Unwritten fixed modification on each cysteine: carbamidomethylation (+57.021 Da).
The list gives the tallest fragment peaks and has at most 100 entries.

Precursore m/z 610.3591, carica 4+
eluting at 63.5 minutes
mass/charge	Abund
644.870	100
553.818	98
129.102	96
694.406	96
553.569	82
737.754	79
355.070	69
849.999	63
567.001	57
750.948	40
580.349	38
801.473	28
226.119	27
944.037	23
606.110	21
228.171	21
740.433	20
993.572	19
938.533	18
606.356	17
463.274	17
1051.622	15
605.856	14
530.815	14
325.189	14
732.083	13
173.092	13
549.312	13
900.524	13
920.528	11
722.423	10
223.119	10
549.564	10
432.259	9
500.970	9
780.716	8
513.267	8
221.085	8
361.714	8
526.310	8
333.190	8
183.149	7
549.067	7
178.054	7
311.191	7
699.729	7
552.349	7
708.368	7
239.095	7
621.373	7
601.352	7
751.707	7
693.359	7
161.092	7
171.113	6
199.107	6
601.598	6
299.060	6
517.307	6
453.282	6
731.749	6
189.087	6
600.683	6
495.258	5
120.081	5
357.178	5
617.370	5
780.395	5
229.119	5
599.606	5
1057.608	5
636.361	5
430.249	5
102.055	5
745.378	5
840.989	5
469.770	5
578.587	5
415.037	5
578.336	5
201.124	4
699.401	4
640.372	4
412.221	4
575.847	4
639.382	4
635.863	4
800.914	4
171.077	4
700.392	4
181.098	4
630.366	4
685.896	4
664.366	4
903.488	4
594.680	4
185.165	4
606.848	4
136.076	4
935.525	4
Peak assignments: 333.19: y3 +GTR, 432.26: y4 +V, 617.37: y6 +GK, 530.82: y10^2+, 580.35: y11^2+ +V, 644.87: y12^2+ +E, 430.25: y12^3+, 694.41: y13^2+ +V, 463.27: y13^3+, 750.95: y14^2+ +L, 500.97: y14^3+, 801.47: y15^2+ +T, 850.00: y16^2+ +P, 567.00: y16^3+, 900.52: y17^2+ +T, 600.68: y17^3+, 944.04: y18^2+ +S, 993.57: y19^2+ +V, 1057.61: y20^2+ +Q, 737.75: y21^3+ +P, 553.57: y21^4+, 578.34: y22^4+ +V, 228.17: b2 +KV, 453.28: b4 +PQ, 552.35: b5 +V, 639.38: b6 +S, 740.43: b7 +T, 938.53: b9 +PT, 469.77: b9^2+, 1051.62: b10 +L, 526.31: b10^2+, 575.85: b11^2+ +V, 640.37: b12^2+ +E, 635.86: y12-18^2+, 636.36: y12-17^2+, 685.90: y13-17^2+, 840.99: y16-18^2+, 935.53: y18-17^2+, 621.37: b6-18, 311.19: b6-18^2+, 722.42: b7-18, 361.71: b7-18^2+, 920.53: b9-18, 517.31: b10-18^2+, 605.86: p-18^4+, 606.11: p-17^4+, 161.09: int. ST-28, 171.08: int. ST-18, 171.11: int. LG, 181.10: int. TP-18, 189.09: int. ST, 199.11: int. TP, 201.12: int. SL, 226.12: int. PQ, 229.12: int. VE, 325.19: int. VPQ, 412.22: int. PQVS, 513.27: int. PQVST, 102.06: immonium E, 553.82: y21^4+ 13C, 578.59: y22^4+ 13C, 606.36: p-17^4+ 13C
Plausible peptides:
* KVPQVSTPTLVEVSRSLGKVGTR | secure
Modified residues: none
Monoisotopic mass: 2437.4017 Da
Precursor error: +2.3 ppm
Intensity explained: 74%
From protein: Albumin (ALB, P02769)
Protein's organism: Bos taurus
Observed mass: 2437.407 Da
Residues the ladder does not order: S14-L17, G18-K19, G21-R23

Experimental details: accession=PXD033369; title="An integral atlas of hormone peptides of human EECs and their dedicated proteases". The sample derives from Homo sapiens. The workflow contained no protease digestion step. Instrument = Orbitrap Exploris 480.